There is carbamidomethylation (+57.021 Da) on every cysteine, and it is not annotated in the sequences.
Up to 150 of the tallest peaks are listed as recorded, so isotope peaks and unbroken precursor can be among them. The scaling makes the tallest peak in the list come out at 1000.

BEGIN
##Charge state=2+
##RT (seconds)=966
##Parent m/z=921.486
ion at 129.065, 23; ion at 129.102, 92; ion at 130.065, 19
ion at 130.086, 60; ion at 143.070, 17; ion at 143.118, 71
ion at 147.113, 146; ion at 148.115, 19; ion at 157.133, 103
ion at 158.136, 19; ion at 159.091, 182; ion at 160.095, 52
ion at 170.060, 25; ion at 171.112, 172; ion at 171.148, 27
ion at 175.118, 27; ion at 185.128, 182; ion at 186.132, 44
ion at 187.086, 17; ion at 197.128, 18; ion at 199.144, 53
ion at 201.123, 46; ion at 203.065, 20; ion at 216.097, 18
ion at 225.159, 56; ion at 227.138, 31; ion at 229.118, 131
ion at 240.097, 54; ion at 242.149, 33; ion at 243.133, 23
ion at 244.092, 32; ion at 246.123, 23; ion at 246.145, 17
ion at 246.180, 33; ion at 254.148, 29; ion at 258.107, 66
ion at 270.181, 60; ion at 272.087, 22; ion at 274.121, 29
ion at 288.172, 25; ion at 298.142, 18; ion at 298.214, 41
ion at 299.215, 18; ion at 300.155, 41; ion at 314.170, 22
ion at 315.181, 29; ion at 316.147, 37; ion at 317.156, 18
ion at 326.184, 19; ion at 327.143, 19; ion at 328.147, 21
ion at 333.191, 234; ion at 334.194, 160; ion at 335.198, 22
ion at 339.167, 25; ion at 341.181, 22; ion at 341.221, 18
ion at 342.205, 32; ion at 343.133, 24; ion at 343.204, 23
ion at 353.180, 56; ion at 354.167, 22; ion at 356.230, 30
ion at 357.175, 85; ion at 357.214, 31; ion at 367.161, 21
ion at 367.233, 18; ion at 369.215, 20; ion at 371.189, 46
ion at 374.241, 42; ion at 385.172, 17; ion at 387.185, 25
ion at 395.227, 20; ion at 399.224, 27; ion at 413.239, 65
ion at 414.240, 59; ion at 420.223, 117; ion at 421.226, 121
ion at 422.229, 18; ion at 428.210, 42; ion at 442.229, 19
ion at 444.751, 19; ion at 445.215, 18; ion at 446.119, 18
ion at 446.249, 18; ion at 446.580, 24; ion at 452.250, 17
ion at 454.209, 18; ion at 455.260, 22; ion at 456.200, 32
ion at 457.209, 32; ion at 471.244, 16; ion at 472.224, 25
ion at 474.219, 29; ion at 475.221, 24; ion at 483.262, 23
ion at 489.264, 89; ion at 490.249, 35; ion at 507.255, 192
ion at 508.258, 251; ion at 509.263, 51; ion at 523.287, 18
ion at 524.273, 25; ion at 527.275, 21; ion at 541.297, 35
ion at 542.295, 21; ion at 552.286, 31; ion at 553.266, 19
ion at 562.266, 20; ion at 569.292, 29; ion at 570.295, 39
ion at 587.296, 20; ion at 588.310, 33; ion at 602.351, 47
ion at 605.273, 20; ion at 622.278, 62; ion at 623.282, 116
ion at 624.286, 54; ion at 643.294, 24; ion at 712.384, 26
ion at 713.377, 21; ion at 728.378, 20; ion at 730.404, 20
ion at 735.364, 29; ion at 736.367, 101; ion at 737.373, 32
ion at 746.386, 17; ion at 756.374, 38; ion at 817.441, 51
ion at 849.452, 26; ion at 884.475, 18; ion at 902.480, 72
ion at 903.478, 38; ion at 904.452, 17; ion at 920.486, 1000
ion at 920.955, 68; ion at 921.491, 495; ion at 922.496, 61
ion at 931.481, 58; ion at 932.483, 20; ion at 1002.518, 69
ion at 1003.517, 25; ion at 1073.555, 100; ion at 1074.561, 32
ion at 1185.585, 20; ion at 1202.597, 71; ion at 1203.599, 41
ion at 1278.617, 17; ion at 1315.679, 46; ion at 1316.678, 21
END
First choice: VAVEQLEAANSQIDQVK
Est. probability: 0.99
Chemical formula: C78H132N22O29 | Monoisotopic mass: 1840.9531 Da | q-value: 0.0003 | Measured neutral mass: 1840.957 Da
Identified fragments:
- 129.102: y1-H2O
- 130.086: y1-NH3
- 143.118: a2
- 147.113: y1
- 148.115: y1 13C
- 171.112: b2
- 246.180: y2
- 270.181: b3
- 300.155: internal-AVE
- 314.170: internal-LEA
- 339.167: internal-VEQ-H2O
- 353.180: internal-EQL-H2O
- 356.230: y3-H2O
- 357.175: internal-VEQ
- 357.214: y3-NH3
- 371.189: internal-EQL
- 374.241: y3
- 399.224: b4
- 428.210: internal-AVEQ
- 442.229: internal-QLEA
- 489.264: y4
- 527.275: b5
- 602.351: y5
- 713.377: y6-NH3
- 730.404: y6
- 817.441: y7
- 931.481: y8
- 932.483: y8 13C
- 1002.518: y9
- 1003.517: y9 13C
- 1073.555: y10
- 1074.561: y10 13C
- 1202.597: y11
- 1203.599: y11 13C
- 1315.679: y12
- 1316.678: y12 13C

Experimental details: Protease: trypsin. MS instrument: Q Exactive | fragmentation: HCD.